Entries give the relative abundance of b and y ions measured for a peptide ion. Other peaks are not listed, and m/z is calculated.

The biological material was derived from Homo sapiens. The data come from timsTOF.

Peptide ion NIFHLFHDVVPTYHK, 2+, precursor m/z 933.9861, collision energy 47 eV
284.172(999) [y2]
375.203(605) [b3]
447.235(692) [y3]
512.262(730) [b4]
625.346(615) [b5]
645.336(836) [y5]
772.414(884) [b6]
843.472(701) [y7]
909.473(355) [b7]
1024.500(682) [b8]
1095.558(221) [y9]
1123.568(96) [b9]
1222.637(577) [b10]
1242.627(653) [y10]
1355.711(663) [y11]

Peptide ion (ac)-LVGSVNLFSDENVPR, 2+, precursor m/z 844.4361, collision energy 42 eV
614.326(999) [y5]
725.419(349) [b7]
729.353(488) [y6]
959.520(639) [b9]
963.453(430) [y8]
1074.547(767) [b10]
1190.580(662) [y10]

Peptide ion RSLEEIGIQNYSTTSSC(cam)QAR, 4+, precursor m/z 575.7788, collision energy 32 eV
246.156(911) [y2]
486.267(999) [b4]
615.310(911) [b5]
621.277(823) [y5]
701.804(582) [y12++]
708.309(615) [y6]
728.394(736) [b6]
785.415(274) [b7]
910.405(714) [y8]

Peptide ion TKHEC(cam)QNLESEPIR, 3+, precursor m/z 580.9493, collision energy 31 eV
367.209(401) [b3]
385.256(879) [y3]
449.695(908) [b7++]
514.298(556) [y4]
570.759(999) [b9++]
601.330(274) [y5]
730.373(302) [y6]
756.349(387) [y12++]
784.341(127) [b6]
843.457(471) [y7]
898.384(577) [b7]
957.500(302) [y8]

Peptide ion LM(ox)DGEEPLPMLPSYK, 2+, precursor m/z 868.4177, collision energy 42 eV
376.154(565) [b3]
397.208(197) [y3]
494.261(999) [y4]
562.218(311) [b5]
607.345(442) [y5]
691.260(475) [b6]
788.313(418) [b7]
835.438(213) [y7]
901.397(483) [b8]
948.522(483) [y8]
1045.575(557) [y9]
1174.618(164) [y10]
1242.574(303) [b11]